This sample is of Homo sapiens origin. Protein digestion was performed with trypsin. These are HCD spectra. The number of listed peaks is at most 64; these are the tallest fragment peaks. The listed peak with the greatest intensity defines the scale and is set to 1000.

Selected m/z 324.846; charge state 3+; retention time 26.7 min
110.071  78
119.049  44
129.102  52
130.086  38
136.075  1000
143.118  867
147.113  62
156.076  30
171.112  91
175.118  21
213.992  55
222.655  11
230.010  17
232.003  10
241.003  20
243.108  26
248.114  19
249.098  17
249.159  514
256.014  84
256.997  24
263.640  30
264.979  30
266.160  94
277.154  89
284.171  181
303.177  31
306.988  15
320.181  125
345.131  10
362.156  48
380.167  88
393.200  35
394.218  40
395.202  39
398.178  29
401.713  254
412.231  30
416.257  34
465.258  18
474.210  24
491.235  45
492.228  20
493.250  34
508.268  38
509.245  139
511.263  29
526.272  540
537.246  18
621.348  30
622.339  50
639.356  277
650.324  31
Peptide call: GLYLNQHK
Estimated confidence: near certain
Elemental formula: C44H69N13O12 | Backbone bonds with an ion: 6 of 7 | Source protein: A disintegrin and metalloproteinase with thrombospondin motifs 18 (ADAMTS18, Q8TE60) | Species: Homo sapiens | Precursor neutral mass: 971.516 Da | Order not shown by the fragments: G1-L2
Ion assignments: 136.075: imm(Y), 143.118: a2, 526.272: y4, 249.159: internal LY-CO, 639.356: y5, 401.713: y6(2+), 284.171: y2, 509.245: y4-NH3, 320.181: y5(2+), 266.160: y2-H2O, 171.112: b2, 277.154: internal LY, 380.167: internal NQH, 110.071: imm(H), 147.113: y1, 129.102: y1-H2O, 394.218: y3-H2O, 395.202: y3-NH3, 130.086: y1-NH3, 393.200: y6-NH3(2+), 493.250: internal LNQH, 412.231: y3, 263.640: y4(2+), 243.108: internal NQ